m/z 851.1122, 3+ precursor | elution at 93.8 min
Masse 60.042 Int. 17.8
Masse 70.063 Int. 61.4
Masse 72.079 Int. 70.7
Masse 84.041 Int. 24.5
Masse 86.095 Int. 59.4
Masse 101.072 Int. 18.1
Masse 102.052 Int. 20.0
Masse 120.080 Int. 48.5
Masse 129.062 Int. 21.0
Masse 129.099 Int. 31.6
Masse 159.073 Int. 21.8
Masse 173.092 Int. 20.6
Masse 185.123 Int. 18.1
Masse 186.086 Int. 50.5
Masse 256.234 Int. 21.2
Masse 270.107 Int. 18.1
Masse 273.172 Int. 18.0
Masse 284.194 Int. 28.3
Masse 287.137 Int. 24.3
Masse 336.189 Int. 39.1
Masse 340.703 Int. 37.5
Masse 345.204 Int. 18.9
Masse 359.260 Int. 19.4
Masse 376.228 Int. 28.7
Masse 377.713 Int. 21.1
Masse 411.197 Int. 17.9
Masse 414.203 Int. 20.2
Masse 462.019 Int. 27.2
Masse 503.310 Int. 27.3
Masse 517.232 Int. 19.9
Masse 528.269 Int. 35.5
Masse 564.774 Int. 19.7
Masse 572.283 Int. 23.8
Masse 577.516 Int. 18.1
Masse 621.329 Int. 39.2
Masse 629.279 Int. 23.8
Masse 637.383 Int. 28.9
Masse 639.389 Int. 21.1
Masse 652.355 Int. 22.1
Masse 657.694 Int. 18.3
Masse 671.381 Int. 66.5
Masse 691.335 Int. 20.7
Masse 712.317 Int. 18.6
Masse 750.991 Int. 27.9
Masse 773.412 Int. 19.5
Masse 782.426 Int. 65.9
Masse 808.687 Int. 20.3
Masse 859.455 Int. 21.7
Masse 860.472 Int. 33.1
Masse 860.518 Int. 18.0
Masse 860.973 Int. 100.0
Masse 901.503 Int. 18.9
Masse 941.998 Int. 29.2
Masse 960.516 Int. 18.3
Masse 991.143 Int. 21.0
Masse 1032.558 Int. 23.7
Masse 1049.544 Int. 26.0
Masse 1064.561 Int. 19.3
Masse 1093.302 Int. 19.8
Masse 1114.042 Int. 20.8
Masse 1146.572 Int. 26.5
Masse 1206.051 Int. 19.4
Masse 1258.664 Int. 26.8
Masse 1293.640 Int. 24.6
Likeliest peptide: IAVTFVNGVEEVFDATSTPAQSIR [90%]
Modified residues: none
Elemental formula: C113H179N29O38
Intensity explained: 30%
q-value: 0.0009
Order not fixed by the main ion series: I1-V3, T4-V9, E10-V12, D14-A15, S17-T18, P19-R24
Interpreted peaks:
- 671.381: y6+
- 336.189: y6++
- 859.455: y8+
- 960.516: y9+
- 1146.572: y11+
- 1293.640: y12+
- 284.194: b3+
- 901.503: b9+
- 1258.664: b12+
- 377.713: y7-H2O++
- 70.063: Imm-P
- 72.079: Imm-V
- 86.095: Imm-L/I
- 101.072: Imm-Q
- 120.080: Imm-F

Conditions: Source organism: Morus alba. Sample details: material: suspension culture cells; extract: total protein, phenol extraction, tryptic digest. Digestion of the proteins employed trypsin. Acquisition: CID on 6550 iFunnel Q-TOF LC/MS.